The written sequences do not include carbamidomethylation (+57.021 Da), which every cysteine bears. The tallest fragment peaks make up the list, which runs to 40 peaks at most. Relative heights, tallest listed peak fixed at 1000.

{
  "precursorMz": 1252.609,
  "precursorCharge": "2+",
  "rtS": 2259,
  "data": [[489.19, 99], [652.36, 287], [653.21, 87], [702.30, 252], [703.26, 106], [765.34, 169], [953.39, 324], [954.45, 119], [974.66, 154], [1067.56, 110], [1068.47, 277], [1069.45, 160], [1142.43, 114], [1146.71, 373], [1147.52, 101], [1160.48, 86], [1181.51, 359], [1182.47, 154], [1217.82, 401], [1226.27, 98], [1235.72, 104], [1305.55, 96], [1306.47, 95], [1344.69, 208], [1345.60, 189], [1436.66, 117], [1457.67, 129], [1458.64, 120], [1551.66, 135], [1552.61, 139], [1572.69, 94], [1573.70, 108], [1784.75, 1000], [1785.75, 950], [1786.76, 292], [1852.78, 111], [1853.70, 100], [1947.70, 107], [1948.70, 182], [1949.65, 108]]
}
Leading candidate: VLGTGEYPDDLYLDGMIYGSAVR
Assignment confidence: 0.99
Alternatives: none close
Modified residues: none
Chemical formula: C112H170N26O37S
Monoisotopic mass: 2503.1941 Da
Bond coverage: 13 of 22
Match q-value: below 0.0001
Residues the ladder does not order: V1-L2, G3-T4, G5-E6, P8-D9, G15-M16, G19-R23
Annotated peaks:
489.19	y5
652.36	y6
653.21	y6 13C
702.30	b7-H2O
703.26	b7-H2O 13C
765.34	y7
953.39	y9
954.45	y9 13C
974.66	y17(2+)
1067.56	y19(2+)
1068.47	y10
1069.45	y10 13C
1142.43	b11-H2O
1146.71	y21(2+)
1160.48	b11
1181.51	y11
1182.47	y11 13C
1305.55	b12-H2O
1306.47	b12-H2O 13C
1344.69	y12
1345.60	y12 13C
1436.66	b13
1457.67	y13
1458.64	y13 13C
1551.66	b14
1552.61	b14 13C
1572.69	y14
1573.70	y14 13C
1784.75	y16
1785.75	y16 13C
1852.78	b17
1853.70	b17 13C
1947.70	y17

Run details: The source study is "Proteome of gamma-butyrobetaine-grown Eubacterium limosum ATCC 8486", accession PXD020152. In terms of species, the sample is from Eubacterium limosum. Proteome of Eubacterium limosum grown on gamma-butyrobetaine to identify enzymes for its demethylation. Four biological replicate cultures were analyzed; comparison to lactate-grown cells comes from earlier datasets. Sample details: strain: ATCC 8486; genome: CP019962.1; material: cells; treatment: gamma-butyrobetaine as growth substrate; dose: 50 mM; medium: defined anaerobic low salt medium. Enzymatic digestion was performed using trypsin. Instrument used: Orbitrap Fusion. The fragment scans are low resolution (about ±0.5 m/z).